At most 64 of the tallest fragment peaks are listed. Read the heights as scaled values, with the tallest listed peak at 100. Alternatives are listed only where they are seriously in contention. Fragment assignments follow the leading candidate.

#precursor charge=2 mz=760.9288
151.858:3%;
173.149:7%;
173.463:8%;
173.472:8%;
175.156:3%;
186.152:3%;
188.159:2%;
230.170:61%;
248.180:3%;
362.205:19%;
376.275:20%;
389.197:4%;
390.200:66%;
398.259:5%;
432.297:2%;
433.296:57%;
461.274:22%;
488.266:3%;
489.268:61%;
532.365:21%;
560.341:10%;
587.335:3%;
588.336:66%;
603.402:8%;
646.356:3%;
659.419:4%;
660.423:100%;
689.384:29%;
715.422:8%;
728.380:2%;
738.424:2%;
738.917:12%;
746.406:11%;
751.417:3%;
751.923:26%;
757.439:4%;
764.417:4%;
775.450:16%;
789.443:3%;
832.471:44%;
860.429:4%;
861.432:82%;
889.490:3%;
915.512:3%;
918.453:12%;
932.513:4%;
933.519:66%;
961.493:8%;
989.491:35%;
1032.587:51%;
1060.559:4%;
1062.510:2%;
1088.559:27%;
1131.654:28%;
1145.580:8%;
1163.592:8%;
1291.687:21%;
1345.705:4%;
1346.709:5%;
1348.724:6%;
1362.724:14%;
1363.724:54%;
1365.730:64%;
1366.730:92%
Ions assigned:
376.28  y1
433.30  y2
532.37  y3
603.40  y4
660.42  y5
775.45  y6
832.47  y7
933.52  y8
1032.59  y9
1131.65  y10
390.20  b1
489.27  b2
588.34  b3
689.38  b4
746.41  b5
861.43  b6
918.45  b7
989.49  b8
1088.56  b9
1145.58  b10
757.44  y6-H2O
915.51  y8-H2O
362.21  a1
461.27  a2
560.34  a3
961.49  a8
1060.56  a9
751.92  p-H2O²⁺
230.17  intact tag
Sequence: (+229.16)-C(+57.02)VVTGDGAVGK(+229.16)
ID confidence: very strong
Lower-ranked matches: none
Mods: a TMT 6/10/11-plex tag on the N-terminus, carbamidomethylation on C1 and a TMT 6/10/11-plex tag on K11
Molecular formula: C59[13C]8H115N15[15N]2O20S
Error: -0.2 ppm
Bonds covered: 10 of 10
From protein: GTPase rac-like protein (CTHT_0013050, G0S1B9)
Taxon: Chaetomium thermophilum

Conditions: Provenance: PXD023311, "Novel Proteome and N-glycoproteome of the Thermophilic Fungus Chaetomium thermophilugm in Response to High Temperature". The sample derives from Thermochaetoides thermophila. The sample: strain: CGMCC 3.17990; material: mycelium; medium: CCM medium; time: 3 days growth; temperature: 30, 50 and 55 °C mixed in one TMT set; fraction: 3. Protease: trypsin. Spectra were recorded on Q Exactive Plus using HCD fragmentation.